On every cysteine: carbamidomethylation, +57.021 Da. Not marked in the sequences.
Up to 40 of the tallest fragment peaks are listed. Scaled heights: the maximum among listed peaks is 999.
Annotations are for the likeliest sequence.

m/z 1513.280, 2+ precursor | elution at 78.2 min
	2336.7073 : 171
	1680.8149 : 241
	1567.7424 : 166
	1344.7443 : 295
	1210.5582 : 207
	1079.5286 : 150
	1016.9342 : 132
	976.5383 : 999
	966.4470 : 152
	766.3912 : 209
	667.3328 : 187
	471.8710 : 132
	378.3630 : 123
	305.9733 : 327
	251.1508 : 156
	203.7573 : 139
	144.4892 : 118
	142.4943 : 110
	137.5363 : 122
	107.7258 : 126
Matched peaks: 667.3328 y5; 766.3912 y6; 976.5383 y8; 1344.7443 y12
Peptide matches:
  HVEGLSEEAIM(ox)ELNLPTGIPIVYELDK (confidence 60%)
Precursor neutral mass: 3024.545 Da

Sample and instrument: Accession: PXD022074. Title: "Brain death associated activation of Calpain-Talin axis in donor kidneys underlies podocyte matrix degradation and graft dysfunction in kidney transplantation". This one is from Homo sapiens. Conditions of this sample: run type: fraction series; material: kidney cortex biopsy, pooled; fraction: gel slice 18. Proteolytic enzyme: trypsin. Instrument: Q Exactive HF.